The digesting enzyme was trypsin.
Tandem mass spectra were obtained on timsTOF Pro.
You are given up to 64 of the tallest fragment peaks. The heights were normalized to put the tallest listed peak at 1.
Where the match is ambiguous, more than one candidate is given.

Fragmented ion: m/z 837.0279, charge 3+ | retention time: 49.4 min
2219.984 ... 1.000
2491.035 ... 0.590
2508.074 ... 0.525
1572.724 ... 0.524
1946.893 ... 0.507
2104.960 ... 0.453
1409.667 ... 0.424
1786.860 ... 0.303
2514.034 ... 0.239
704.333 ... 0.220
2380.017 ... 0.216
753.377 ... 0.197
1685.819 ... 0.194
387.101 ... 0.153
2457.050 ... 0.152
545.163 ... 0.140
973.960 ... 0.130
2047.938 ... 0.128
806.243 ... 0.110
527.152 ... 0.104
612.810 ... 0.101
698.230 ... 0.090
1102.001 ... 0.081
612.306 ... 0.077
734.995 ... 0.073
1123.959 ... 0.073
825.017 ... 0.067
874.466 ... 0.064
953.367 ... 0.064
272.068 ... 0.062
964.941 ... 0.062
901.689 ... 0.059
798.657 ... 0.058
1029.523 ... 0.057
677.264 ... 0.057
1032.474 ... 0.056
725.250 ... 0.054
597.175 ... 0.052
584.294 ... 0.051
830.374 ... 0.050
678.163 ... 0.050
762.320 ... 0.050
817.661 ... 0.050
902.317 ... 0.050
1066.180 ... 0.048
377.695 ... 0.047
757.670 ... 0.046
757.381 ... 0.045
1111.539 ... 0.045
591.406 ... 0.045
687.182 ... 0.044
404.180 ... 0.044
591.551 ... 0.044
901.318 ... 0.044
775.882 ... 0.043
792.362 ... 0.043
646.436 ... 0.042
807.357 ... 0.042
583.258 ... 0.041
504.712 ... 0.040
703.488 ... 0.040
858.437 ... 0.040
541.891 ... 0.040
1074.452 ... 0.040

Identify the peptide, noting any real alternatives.
EC[+57.0215]DGTC[+57.0215]TIYGEGHYITFDDKK
Match probability: 99%

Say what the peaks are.
753.38 = y6, 1029.52 = y8, 612.31 = y10^2+, 1409.67 = y12, 1572.72 = y13, 1685.82 = y14, 1786.86 = y15, 1946.89 = y16, 2047.94 = y17, 2104.96 = y18, 2219.98 = y19, 2380.02 = y20, 964.94 = y16-H2O^2+, 272.07 = b2-H2O, 387.10 = b3-H2O, 545.16 = b5-H2O, 806.24 = b7-H2O, 612.81 = y10^2+ 13C

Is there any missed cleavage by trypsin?
Missed sites: 1, after K20.

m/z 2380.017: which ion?
Ion: y20. m/z: 2380.017. Corresponds to the last 20 residues (CDGTCTIYGEGHYITFDDKK), charge 1+.

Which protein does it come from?
VWFD domain-containing protein (A0A8D0CRE4, Sander lucioperca), residues 782 to 802 (other genes whose proteins hold it: 1).